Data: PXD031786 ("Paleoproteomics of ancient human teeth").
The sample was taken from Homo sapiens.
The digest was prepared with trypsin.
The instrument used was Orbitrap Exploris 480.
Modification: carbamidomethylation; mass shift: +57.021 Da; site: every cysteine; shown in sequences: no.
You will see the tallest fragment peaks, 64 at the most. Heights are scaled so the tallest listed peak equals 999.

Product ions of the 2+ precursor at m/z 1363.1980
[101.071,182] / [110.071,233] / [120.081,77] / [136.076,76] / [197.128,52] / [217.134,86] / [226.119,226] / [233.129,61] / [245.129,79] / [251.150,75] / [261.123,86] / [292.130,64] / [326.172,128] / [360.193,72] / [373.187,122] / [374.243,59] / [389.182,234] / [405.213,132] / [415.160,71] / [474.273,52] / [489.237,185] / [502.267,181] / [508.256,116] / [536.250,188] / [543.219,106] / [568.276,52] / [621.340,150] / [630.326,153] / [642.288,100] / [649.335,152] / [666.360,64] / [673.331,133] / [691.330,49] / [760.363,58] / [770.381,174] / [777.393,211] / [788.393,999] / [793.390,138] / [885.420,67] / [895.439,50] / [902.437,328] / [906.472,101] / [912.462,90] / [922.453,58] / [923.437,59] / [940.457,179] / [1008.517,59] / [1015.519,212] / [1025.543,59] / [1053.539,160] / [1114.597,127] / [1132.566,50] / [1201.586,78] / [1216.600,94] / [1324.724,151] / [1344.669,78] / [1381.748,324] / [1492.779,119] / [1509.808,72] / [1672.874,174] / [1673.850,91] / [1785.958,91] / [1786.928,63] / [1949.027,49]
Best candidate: FPQYLQYLYQGPIVLNPW(+15.99)DQVK, probability 0.60; alternatively FPQYLQYLYQGPIVLNP(+15.99)WDQVK, probability 0.10
The fragments leave the site open.
Measured neutral mass: 2724.381 Da
Annotated peaks (first sequence):
374.243  y3
788.393  y6
902.437  y7
1015.519  y8
1114.597  y9
1324.724  y11
1381.748  y12
1509.808  y13
1672.874  y14
1785.958  y15
1949.027  y16
245.129  b2
373.187  b3
536.250  b4
649.335  b5
777.393  b6
940.457  b7
1053.539  b8
1216.600  b9
1344.669  b10
673.331  y5-H2O
770.381  y6-H2O
885.420  y7-NH3
1492.779  y13-NH3
760.363  b6-NH3
922.453  b7-H2O
923.437  b7-NH3
217.134  a2
508.256  a4
621.340  a5
912.462  a7
1025.543  a8
226.119  int PQ
292.130  int QY
389.182  int PQY
405.213  int QYL
415.160  int PW(+15.99)D
502.267  int PQYL
543.219  int PW(+15.99)DQ
568.276  int YLQY
630.326  int PQYLQ
642.288  int PW(+15.99)DQV
793.390  int PQYLQY
101.071  immonium Q
120.081  immonium F
136.076  immonium Y